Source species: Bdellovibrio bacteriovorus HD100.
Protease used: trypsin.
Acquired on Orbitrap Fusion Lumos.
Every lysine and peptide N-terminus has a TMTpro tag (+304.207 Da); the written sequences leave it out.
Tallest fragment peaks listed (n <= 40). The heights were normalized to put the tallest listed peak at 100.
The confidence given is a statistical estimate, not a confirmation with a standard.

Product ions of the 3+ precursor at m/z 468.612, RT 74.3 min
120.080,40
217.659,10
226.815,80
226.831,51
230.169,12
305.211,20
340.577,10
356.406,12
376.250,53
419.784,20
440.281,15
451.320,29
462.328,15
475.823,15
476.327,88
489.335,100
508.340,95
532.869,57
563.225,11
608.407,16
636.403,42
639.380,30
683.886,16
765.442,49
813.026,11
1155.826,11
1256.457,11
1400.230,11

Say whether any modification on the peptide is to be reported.
Negative.

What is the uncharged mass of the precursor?
By the relation M = (m/z − 1.00728) × 3, M is 1402.814 Da.

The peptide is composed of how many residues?
The peptide has 7 residues.

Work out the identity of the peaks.
imm. F 120.080
intact tag 305.211
b1 376.250
y1 451.320
b2 489.335
y2 508.340
a3 608.407
b3 636.403
y3 639.380
b4 765.442

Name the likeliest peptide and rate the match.
  ALFEMGK, near certain